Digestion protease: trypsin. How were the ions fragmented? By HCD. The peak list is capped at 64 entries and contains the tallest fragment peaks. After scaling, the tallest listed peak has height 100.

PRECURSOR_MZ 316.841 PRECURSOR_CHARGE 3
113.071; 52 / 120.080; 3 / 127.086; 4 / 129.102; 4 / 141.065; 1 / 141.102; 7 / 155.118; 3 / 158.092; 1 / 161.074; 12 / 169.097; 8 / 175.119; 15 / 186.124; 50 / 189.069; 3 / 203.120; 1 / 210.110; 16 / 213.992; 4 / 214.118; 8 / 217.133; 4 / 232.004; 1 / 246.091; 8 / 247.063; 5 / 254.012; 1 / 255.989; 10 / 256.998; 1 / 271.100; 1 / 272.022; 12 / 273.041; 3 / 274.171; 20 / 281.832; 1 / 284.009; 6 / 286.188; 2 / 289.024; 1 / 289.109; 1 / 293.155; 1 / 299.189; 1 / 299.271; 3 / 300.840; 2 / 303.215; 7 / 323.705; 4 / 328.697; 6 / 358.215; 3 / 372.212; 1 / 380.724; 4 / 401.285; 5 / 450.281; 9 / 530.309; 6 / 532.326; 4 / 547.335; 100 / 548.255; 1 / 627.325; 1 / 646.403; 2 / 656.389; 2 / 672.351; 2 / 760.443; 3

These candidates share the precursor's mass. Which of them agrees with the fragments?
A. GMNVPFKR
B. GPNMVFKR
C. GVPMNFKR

Chosen: A (GMNVPFKR). Matches (b and y ions) = 10 for A, 3 for B and 3 for C.

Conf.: near certain
Identified fragments: 120.08: immonium F | 158.09: y1-NH3 | 161.07: a2 | 175.12: y1 | 186.12: int NV-CO | 189.07: b2 | 214.12: int NV | 217.13: y3-NH3(2+) | 246.09: int MN | 274.17: y4(2+) | 286.19: y2-NH3 | 303.22: y2 | 323.71: y5(2+) | 372.21: y6-NH3(2+) | 380.72: y6(2+) | 450.28: y3 | 530.31: y4-NH3 | 547.34: y4 | 646.40: y5 | 760.44: y6